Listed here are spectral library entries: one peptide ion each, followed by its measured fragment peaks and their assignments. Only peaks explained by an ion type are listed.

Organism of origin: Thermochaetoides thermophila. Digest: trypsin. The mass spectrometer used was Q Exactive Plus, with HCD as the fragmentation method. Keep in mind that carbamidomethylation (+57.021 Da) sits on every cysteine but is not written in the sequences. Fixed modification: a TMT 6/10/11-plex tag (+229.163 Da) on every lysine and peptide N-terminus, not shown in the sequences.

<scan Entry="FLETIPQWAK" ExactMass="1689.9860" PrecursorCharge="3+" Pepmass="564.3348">
<moz>159.09 198.12 226.12 230.17 308.69 349.24 376.27 377.24 381.23 412.20 421.24 429.75 447.31 462.33 483.23 490.32 591.37 616.36 619.36 633.39 692.42 702.40 720.41 743.44 744.42 761.45 805.50 815.49 833.50 858.50 1030.61 1058.61</moz>
<height>17 12 49 10 5 3 36 11 2 6 15 28 73 2 2 13 4 2 42 100 11 33 100 2 16 13 15 17 41 25 1 6</height>
<assignment>"immonium W" "int(PQ-CO)" "int(PQ)" "whole tag" "y3-NH3++" "a1+" "y1+" "b1+" "y4++" "int(PQW)" "y5-NH3++" "y5++" "y2+" "a2+" "int(PQWA)" "b2+" "a3+" "y3-NH3+" "b3+" "y3+" "a4+" "b4-H2O+" "b4+" "y4-H2O+" "y4-NH3+" "y4+" "a5+" "b5-H2O+" "b5+" "y5+" "a7+" "b7+"</assignment>
</scan>
Confidence: 99%

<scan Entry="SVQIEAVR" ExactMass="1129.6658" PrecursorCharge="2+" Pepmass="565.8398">
<moz>112.09 158.09 175.12 230.17 257.16 289.21 317.20 328.20 345.22 388.27 416.27 474.26 544.33 556.83 657.41 715.41 758.46 786.46 814.48 857.49 956.56</moz>
<height>6 17 98 100 15 9 23 9 42 7 20 7 64 18 45 22 8 80 25 77 25</height>
<assignment>"immonium R-NH3" "y1-NH3+" "y1+" "whole tag" "y2-NH3+" "a1+" "b1+" "y3-NH3+" "y3+" "a2+" "b2+" "y4+" "b3+" "parent-H2O++" "b4+" "y6+" "a5+" "b5+" "y7+" "b6+" "b7+"</assignment>
</scan>
Confidence: 99%

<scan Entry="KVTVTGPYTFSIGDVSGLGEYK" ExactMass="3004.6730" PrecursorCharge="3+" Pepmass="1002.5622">
<moz>120.08 230.17 376.27 394.27 443.81 494.33 522.84 539.34 571.37 587.43 652.90 668.38 686.50 694.42 703.42 725.40 767.95 776.96 787.54 811.47 820.47 838.48 858.61 868.01 877.02 877.51 886.61 895.51 905.53 954.04 963.04 982.54 987.66 1012.57 1044.68 1056.09 1056.59 1081.60 1084.60 1196.63 1253.65 1276.79 1304.79 1366.74 1405.84 1406.84 1453.77 1552.91 1600.84</moz>
<height>5 11 22 8 9 18 34 34 9 9 59 17 8 52 93 82 28 32 12 100 76 14 7 24 5 6 24 58 13 6 48 100 25 9 26 5 8 22 5 24 73 7 18 15 6 7 16 5 7</height>
<assignment>"immonium F" "whole tag" "y1+" "b3++" "b4++" "b5++" "b6++" "y2+" "b7++" "b1+" "b8++" "y3+" "b2+" "b9-H2O++" "b9++" "y4+" "b10-H2O++" "b10++" "b3+" "b11-H2O++" "b11++" "y5+" "a4+" "b12-H2O++" "b12++" "b12++ 13C" "b4+" "y6+" "b13++" "b14-H2O++" "b14++" "y7+" "b5+" "b15++" "b6+" "b16++" "b16++ 13C" "y8+" "b17++" "y9+" "y10+" "a8+" "b8+" "y11+" "b9+" "b9+ 13C" "y12+" "b10+" "y13+"</assignment>
</scan>
Confidence: 99%